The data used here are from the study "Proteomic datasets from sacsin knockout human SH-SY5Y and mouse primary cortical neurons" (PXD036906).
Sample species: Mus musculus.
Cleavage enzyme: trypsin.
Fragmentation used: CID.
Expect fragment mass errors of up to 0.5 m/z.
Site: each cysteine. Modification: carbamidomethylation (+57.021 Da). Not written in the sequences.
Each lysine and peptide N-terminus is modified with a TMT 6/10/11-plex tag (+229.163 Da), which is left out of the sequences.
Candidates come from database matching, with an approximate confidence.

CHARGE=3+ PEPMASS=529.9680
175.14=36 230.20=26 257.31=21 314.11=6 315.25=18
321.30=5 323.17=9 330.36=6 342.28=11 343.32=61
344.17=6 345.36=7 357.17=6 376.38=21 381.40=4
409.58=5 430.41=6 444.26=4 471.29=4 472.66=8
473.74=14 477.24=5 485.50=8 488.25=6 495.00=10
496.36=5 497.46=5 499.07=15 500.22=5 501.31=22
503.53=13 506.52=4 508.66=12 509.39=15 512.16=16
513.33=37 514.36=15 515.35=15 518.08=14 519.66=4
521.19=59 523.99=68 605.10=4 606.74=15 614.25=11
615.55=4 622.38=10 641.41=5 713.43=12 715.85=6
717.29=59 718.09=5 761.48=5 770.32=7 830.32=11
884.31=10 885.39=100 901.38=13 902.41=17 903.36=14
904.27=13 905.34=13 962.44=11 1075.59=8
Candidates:
  DPTAFGSGIHK (confidence 99%)
PTMs: only the fixed ones | Error: -0.0 ppm | Share of listed intensity explained: 22% | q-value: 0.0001 | Organism: Mus musculus
Annotated peaks:
* 257.31 = y2++
* 342.28 = y4++
* 345.36 = b1
* 376.38 = y1
* 381.40 = b5++
* 444.26 = b7-H2O++
* 496.36 = y2-NH3
* 513.33 = y2
* 514.36 = y2 13C
* 515.35 = a3
* 606.74 = b10++
* 614.25 = b4
* 622.38 = y10++
* 761.48 = b5
* 770.32 = y5
* 905.34 = b7
* 962.44 = b8
* 1075.59 = b9